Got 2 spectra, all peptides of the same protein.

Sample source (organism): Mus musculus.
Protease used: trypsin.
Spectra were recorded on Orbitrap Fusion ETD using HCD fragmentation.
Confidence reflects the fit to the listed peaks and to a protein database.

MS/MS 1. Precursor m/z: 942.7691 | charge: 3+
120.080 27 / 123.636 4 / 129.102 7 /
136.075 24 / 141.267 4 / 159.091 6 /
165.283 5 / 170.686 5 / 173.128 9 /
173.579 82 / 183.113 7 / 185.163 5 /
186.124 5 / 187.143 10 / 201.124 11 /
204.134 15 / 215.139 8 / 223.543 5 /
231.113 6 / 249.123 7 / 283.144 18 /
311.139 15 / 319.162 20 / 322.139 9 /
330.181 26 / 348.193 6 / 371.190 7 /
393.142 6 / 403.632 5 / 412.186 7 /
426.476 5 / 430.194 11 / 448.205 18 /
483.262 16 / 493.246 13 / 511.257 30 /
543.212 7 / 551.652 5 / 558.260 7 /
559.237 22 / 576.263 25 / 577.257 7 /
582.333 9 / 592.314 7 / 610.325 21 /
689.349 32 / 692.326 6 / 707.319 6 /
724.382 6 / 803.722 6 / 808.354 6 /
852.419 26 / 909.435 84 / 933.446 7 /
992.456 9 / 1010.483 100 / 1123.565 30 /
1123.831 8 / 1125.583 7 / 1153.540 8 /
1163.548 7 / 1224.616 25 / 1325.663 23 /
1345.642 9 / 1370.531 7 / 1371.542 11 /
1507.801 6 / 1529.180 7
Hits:
1. VTFYVNENGQC[+45.9877]SLTTITGYLQEDGK	very high, 99%
Interpreted peaks: y2+ = 204.13, y3+ = 319.16, y4+ = 448.21, y5+ = 576.26, y6+ = 689.35, y7+ = 852.42, y8+ = 909.44, y9+ = 1010.48, y10+ = 1123.57, y11+ = 1224.62, y12+ = 1325.66, b2+ = 201.12, b3+ = 348.19, b4+ = 511.26, b5+ = 610.33, y1-H2O+ = 129.10, y2-H2O+ = 186.12, y4-H2O+ = 430.19, y5-H2O+ = 558.26, y5-NH3+ = 559.24, b2-H2O+ = 183.11, b3-H2O+ = 330.18, b4-H2O+ = 493.25, b5-H2O+ = 592.31, b12-NH3+ = 1371.54, a2+ = 173.13, a4+ = 483.26, a5+ = 582.33, int(LT-CO) = 187.14, int(LT) = 215.14, int(TF-H2O) = 231.11, int(TF) = 249.12, int(FY-CO) = 283.14, int(FY) = 311.14, int(TGY) = 322.14, int(TFY) = 412.19, F immonium = 120.08, Y immonium = 136.08

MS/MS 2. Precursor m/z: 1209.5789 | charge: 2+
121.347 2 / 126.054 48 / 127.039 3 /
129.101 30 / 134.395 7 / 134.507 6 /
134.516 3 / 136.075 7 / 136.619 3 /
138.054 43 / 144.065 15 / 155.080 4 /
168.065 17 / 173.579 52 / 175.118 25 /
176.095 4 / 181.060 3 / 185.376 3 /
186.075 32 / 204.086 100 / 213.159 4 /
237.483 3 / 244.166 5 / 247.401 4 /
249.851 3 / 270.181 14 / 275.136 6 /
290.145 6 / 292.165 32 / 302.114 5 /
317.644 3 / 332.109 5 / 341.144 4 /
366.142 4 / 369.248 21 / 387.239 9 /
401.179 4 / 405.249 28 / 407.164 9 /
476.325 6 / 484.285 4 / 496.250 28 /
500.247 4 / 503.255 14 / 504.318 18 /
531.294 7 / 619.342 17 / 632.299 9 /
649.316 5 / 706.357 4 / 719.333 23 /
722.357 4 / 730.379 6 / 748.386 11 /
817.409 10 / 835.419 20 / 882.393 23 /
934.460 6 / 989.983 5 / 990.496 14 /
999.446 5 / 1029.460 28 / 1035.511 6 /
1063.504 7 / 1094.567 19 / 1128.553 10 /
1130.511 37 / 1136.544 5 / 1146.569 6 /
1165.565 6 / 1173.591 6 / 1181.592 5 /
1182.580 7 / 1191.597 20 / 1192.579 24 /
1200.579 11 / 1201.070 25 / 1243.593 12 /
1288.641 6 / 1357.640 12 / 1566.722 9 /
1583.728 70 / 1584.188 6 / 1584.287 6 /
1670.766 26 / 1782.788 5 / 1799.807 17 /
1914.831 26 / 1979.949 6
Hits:
1. YKLVDESPENLTFYSENVDR	very high, 99%
Interpreted peaks: y1+ = 175.12, y2+ = 290.15, y4+ = 503.26, y5+ = 632.30, y6+ = 719.33, y7+ = 882.39, y8+ = 1029.46, y9+ = 1130.51, y10+ = 1243.59, y11+ = 1357.64, y13+ = 1583.73, y14+ = 1670.77, y15+ = 1799.81, y16+ = 1914.83, b2+ = 292.17, b3+ = 405.25, b4+ = 504.32, b5+ = 619.34, b6+ = 748.39, b7+ = 835.42, b11+ = 1288.64, y15-NH3+ = 1782.79, b2-NH3+ = 275.14, b3-H2O+ = 387.24, b6-H2O+ = 730.38, b7-H2O+ = 817.41, a4+ = 476.33, precursor-H2O++ = 1200.58, precursor-NH3++ = 1201.07, int(LV) = 213.16, int(DES) = 332.11, int(PEN) = 341.14, Y immonium = 136.08

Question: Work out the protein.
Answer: Odorant-binding protein 1a (Obp1a, Q9D3H2).

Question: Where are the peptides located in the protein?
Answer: VTFYVNENGQCSLTTITGYLQEDGK (59-83), YKLVDESPENLTFYSENVDR (95-114).

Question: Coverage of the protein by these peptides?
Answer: 45/163 residues (28%).